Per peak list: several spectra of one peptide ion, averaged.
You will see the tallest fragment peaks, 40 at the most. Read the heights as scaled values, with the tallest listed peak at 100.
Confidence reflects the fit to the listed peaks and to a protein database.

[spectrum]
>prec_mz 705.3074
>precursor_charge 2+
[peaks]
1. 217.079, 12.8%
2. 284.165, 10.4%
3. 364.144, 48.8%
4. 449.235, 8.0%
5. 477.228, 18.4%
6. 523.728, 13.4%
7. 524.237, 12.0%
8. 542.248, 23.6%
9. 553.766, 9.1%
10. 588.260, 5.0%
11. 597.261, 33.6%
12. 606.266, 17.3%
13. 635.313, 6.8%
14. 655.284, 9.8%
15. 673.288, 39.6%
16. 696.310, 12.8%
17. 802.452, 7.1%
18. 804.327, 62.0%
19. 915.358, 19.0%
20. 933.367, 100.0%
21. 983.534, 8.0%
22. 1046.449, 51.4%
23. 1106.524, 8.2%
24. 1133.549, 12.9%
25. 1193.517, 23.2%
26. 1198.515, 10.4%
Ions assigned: y2 at 284.165, y4 at 542.248, y5 at 673.288, y6 at 804.327, y7 at 933.367, y8 at 1046.449, y8 2+ at 523.728, y9 at 1193.517, y9 2+ at 597.261, b2 at 217.079, b3 at 364.144, b4 at 477.228, b5 at 606.266, y4-H2O at 524.237, y5-H2O at 655.284, y7-H2O at 915.358, b5-H2O at 588.260, a4 at 449.235
Proposed sequence: SEFIEMMEEHK
Assignment confidence: 0.99
Modifications: none
Chemical formula: C60H92N14O21S2
Calculated mass: 1408.6003 Da
Matched intensity: 87%
Backbone bonds with an ion: 7 of 10
Residues whose order the peaks leave open: S1-E2, H10-K11

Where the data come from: Species sampled: Zea mays. Fragmentation: CID.